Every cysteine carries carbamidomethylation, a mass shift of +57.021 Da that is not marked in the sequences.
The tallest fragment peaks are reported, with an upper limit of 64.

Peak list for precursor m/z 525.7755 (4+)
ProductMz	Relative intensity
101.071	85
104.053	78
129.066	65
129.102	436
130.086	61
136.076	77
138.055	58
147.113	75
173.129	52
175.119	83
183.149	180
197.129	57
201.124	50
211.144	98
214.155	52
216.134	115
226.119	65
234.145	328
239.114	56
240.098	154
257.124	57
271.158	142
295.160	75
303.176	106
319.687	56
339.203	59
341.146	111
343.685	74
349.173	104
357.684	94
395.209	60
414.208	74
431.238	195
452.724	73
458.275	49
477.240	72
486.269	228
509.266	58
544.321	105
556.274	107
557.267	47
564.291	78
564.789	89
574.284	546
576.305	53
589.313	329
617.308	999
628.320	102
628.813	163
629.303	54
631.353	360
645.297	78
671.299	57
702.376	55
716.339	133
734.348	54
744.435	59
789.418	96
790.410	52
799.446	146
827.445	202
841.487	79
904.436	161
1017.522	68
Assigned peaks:
147.113	y1
234.145	y2
349.173	y3
574.284	y5
702.376	y6
789.418	y7
395.209	y7^2
904.436	y8
452.724	y8^2
1017.522	y9
509.266	y9^2
486.269	b4
617.308	b5
357.684	b6^2
827.445	b7
129.102	y1-H2O
130.086	y1-NH3
216.134	y2-H2O
556.274	y5-H2O
564.291	y10-H2O^2
564.789	y10-NH3^2
628.320	y11-H2O^2
628.813	y11-NH3^2
458.275	a4
589.313	a5
799.446	a7
183.149	PL-CO internal
211.144	PL internal
226.119	PQ internal
257.124	QQ internal
339.203	PLQ internal
341.146	PQD internal
101.071	imm Q
104.053	imm M
Peptide: IRESMPLQQLDSKPQDSK 0.99
Calculated mass: 2099.0681 Da; Backbone bonds with an ion: 12 of 17; Source protein: Efflux transporter, RND family, MFP subunit (ttgA, A0AAI8QGT8); Position in protein: 354-371; Organism: Helicobacter cinaedi; Measured neutral mass: 2099.073 Da; Order not shown by the fragments: I1-S4, P14-Q15

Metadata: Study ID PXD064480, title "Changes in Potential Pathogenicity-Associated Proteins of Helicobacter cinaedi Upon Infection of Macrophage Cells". Material from Helicobacter cinaedi CCUG 18818 = ATCC BAA-847 was analysed. Sample details: strain: ATCC BAA-847. Cleaved with trypsin. Acquisition was done on Q Exactive HF.